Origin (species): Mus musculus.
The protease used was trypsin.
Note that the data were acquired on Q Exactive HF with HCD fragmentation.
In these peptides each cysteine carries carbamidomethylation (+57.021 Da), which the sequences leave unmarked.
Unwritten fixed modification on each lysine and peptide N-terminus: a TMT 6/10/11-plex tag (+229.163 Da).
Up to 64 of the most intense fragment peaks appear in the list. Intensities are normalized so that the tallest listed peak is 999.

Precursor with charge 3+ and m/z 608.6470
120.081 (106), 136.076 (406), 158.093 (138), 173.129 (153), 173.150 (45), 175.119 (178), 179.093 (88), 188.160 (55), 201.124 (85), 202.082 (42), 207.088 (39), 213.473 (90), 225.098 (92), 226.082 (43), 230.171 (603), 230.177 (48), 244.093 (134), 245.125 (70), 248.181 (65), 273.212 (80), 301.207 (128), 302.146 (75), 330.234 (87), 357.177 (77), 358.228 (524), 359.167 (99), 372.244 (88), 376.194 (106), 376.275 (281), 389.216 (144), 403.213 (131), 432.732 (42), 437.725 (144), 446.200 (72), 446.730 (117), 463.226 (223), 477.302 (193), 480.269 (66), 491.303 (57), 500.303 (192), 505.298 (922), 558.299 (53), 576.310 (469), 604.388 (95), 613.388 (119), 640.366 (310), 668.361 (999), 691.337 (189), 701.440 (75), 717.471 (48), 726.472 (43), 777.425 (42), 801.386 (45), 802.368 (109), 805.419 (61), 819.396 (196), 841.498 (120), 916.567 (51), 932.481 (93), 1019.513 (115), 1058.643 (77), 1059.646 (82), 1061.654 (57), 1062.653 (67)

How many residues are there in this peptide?
Its length is 14 residues.

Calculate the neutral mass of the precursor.
(m/z − 1.00728) × 3 = 1822.919 Da.

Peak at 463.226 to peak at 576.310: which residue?
The step is 113.084; leucine or isoleucine (L/I) has residue mass 113.084 and matches it.

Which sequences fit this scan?
QFYHSIQDLSGGSR, confident

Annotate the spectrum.
b3 668.361 | b2 505.298 | cleaved tag 230.171 | b1 358.228 | y6 576.310 | Y immonium 136.076 | a3 640.366 | y5 463.226 | y8 819.396 | a2 477.302 | y7 691.337 | y1 175.119 | internal-SI-28 173.129 | b5-18^2 437.725 | y1-17 158.093 | internal-QD 244.093 | b4^2 403.213 | b5^2 446.730 | y10 1019.513 | y8-17 802.368 | F immonium 120.081 | y4 376.194 | y4-17 359.167 | y9 932.481 | internal-HS 225.098 | a1 330.234 | internal-SI 201.124 | internal-IQD 357.177 | y3-17 302.146 | y5-17 446.200 | y2-17 245.125 | b4 805.419 | y6-18 558.299 | y8-18 801.386 | internal-SGG 202.082 | a4 777.425 | internal-HS-18 207.088

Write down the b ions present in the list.
b1, b2, b3, b4 and b5.